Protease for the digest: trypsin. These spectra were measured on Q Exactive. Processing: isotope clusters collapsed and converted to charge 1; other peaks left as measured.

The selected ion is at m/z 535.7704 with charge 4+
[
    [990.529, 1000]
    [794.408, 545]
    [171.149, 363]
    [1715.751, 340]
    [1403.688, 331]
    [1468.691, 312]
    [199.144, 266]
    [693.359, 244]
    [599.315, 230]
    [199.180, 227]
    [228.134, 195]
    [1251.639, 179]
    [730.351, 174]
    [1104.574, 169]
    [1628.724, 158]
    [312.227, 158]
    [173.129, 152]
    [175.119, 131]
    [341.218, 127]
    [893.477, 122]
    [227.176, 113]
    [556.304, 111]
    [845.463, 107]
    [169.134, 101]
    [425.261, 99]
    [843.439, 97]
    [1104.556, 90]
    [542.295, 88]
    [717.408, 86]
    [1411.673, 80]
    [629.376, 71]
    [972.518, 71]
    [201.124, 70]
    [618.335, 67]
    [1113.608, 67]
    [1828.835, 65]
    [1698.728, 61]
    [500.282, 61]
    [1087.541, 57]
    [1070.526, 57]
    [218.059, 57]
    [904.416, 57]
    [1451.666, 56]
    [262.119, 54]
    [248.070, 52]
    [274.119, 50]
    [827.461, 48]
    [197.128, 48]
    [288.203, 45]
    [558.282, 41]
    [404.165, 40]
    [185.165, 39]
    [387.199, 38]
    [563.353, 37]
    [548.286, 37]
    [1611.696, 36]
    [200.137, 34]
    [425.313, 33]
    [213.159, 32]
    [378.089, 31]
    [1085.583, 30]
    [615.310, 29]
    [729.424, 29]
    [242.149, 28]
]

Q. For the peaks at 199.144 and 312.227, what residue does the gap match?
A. With a residue mass of 113.084, leucine or isoleucine (L/I) matches the gap of 113.083.

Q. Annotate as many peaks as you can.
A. 175.119 [y1], 288.203 [y2], 425.261 [y3], 556.304 [y4], 693.359 [y5], 794.408 [y6], 893.477 [y7], 990.529 [y8], 1104.574 [y9], 1251.639 [y10], 1411.673 [y11], 1468.691 [y12], 1628.724 [y13], 1715.751 [y14], 1828.835 [y15], 199.144 [b2], 312.227 [b3], 425.313 [b4], 972.518 [y8-H2O], 1087.541 [y9-NH3], 1451.666 [y12-NH3], 1611.696 [y13-NH3], 1698.728 [y14-NH3], 171.149 [a2], 1070.526 [precursor^2+], 169.134 [int(PV-CO)], 173.129 [int(LS-CO)], 185.165 [int(VL-CO)], 197.128 [int(PV)], 199.180 [int(LL-CO)], 201.124 [int(LS)], 213.159 [int(VL)], 218.059 [int(C[Carbamidomethyl]G)], 227.176 [int(LL)], 248.070 [int(SC[Carbamidomethyl])], 262.119 [int(FN)], 378.089 [int(C[Carbamidomethyl]GC[Carbamidomethyl])]

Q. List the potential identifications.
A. VVLLSC[Carbamidomethyl]GC[Carbamidomethyl]FNPVTHMHLR
Confidence: near certain, 99%

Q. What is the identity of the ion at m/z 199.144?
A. The identity of the m/z 199.144 peak is b2: the first 2 residues (VV), charge 1+.

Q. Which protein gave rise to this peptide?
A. Nicotinamide-nucleotide adenylyltransferase (NEMVEDRAFT_v1g159188, A7RIM0), residues 10 to 27.

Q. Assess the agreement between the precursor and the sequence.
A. A theoretical m/z of 535.7708 puts the error at -0.7 ppm.